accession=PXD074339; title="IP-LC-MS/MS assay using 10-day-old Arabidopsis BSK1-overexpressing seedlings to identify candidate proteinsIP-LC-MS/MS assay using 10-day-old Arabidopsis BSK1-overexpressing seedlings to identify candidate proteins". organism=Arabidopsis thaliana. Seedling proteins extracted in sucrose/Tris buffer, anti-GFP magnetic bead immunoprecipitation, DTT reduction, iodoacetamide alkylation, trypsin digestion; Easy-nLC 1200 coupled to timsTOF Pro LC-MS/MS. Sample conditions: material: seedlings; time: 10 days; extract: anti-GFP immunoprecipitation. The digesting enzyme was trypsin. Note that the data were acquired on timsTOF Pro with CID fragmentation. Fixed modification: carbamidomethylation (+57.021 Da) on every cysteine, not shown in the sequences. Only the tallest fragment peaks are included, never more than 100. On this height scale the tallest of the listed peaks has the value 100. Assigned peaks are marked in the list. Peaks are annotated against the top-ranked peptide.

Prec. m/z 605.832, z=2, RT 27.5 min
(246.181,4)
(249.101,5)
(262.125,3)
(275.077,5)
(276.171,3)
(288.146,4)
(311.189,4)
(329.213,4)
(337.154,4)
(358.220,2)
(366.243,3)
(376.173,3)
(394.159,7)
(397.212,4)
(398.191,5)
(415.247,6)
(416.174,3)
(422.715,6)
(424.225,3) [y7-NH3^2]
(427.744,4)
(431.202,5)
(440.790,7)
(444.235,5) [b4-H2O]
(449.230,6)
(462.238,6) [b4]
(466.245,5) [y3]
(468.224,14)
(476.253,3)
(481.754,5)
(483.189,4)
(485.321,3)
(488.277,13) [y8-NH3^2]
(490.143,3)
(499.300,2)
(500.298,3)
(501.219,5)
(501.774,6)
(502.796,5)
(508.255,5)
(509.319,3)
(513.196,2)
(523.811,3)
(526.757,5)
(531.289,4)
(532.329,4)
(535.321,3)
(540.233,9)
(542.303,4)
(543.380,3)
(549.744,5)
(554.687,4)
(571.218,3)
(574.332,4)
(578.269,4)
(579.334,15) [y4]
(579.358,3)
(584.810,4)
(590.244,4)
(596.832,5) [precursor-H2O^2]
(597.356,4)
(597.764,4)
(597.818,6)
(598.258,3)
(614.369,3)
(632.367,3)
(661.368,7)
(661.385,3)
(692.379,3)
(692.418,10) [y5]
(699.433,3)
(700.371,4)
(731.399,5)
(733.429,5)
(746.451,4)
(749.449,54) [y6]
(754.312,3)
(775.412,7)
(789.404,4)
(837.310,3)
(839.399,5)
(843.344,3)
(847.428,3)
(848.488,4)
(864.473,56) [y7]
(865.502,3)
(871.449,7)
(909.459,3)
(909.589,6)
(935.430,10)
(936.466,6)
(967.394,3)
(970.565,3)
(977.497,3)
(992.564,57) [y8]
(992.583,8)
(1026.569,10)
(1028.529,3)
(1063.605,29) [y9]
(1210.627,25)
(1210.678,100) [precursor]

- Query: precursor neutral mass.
  1209.649 Da, the result of (m/z minus 1.00728) times 2.

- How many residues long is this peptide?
  It has 10 residues.

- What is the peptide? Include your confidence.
  1. FAKDGLIQYR	99%

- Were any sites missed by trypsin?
  The number of missed sites is 1: after K3.

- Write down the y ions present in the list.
  y3, y4, y5, y6, y7, y8 and y9.